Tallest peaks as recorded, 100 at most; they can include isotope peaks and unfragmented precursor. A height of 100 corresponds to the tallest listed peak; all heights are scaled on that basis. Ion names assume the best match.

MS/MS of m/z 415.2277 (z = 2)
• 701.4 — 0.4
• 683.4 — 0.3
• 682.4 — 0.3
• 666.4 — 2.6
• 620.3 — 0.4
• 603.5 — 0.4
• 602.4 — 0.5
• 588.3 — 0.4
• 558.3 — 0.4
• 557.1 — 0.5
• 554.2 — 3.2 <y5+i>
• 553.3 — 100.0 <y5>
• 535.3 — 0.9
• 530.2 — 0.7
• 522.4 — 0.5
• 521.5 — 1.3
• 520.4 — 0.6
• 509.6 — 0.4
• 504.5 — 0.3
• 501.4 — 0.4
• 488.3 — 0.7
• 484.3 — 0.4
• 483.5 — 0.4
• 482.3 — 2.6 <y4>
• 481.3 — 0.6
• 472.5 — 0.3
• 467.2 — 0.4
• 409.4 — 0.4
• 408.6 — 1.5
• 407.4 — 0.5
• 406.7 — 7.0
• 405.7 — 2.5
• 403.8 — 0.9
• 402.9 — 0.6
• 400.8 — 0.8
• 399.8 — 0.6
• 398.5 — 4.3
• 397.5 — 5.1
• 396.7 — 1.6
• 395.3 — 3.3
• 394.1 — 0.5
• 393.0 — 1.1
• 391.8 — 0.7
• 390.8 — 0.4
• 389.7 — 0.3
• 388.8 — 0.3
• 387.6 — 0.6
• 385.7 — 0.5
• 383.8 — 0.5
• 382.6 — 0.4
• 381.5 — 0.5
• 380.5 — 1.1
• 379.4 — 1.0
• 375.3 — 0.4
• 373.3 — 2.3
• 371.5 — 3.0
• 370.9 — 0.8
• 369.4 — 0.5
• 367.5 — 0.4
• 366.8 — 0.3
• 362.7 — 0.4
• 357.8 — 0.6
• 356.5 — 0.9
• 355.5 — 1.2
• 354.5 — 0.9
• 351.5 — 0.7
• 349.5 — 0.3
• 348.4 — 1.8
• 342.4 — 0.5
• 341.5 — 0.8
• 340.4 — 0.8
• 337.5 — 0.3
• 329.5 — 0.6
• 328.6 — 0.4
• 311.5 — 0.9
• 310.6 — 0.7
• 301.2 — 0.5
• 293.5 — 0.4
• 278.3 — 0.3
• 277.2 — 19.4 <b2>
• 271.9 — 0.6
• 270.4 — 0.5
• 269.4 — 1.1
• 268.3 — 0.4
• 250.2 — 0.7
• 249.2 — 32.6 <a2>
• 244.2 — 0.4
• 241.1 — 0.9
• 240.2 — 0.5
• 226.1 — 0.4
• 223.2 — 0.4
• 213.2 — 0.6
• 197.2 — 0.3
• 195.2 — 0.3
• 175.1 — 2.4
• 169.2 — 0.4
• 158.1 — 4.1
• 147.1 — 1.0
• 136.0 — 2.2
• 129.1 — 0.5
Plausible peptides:
1. YIAATYK, probable, 90%
Mods: none
Precursor error: +3.2 ppm
Share of listed intensity explained: 64%
Bonds covered: 2 of 6
Measured neutral mass: 828.441 Da
Residues whose order the peaks leave open: Y1-I2, A4-K7

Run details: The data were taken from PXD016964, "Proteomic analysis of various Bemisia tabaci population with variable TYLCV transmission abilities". Derived from Bemisia tabaci. The sample: material: whole adult insects; medium: cotton seedlings. Protein digestion was performed with trypsin. The mass spectrometer used for acquisition was LTQ Orbitrap Velos. Expect fragment mass errors of up to 0.5 m/z.